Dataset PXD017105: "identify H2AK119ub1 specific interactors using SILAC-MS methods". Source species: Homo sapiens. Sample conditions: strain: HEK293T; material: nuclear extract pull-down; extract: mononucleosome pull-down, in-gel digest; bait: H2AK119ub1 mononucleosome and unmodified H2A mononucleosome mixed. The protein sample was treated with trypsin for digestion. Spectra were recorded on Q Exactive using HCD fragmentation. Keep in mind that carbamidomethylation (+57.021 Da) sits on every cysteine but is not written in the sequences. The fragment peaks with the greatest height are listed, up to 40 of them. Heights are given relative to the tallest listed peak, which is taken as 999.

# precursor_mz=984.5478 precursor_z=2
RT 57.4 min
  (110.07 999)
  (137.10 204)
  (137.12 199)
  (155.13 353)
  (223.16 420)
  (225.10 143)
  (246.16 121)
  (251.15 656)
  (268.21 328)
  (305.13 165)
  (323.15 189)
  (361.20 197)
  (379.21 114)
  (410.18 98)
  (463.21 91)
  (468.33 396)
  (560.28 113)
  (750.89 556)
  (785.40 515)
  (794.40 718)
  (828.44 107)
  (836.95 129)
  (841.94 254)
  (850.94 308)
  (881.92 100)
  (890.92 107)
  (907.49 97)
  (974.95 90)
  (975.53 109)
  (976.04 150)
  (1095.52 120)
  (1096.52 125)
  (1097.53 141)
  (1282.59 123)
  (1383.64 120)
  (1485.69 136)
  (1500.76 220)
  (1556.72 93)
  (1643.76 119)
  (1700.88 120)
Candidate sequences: {"HLQLAIR[Label:13C(6)15N(4)]GDEELDSLIK[Label:13C(6)15N(2)]": "90%"}
Elemental formula: C73[13C]12H144N18[15N]6O28
Precursor mass error: +0.2 ppm
Bonds covered: 6 of 16
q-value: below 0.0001
Assigned peaks: 110.07 -> Imm-H, 794.40 -> b14^2, 251.15 -> b2, 750.89 -> b13^2, 785.40 -> b14-18^2, 223.16 -> a2, 468.33 -> y4, 155.13 -> y1, 268.21 -> y2, 850.94 -> b15^2, 841.94 -> b15-18^2, 1500.76 -> b13, 137.12 -> y1-18, 361.20 -> b3-18, 976.04 -> prec-17^2, 1700.88 -> b15, 379.21 -> b3, 975.53 -> prec-18^2, 907.49 -> b16^2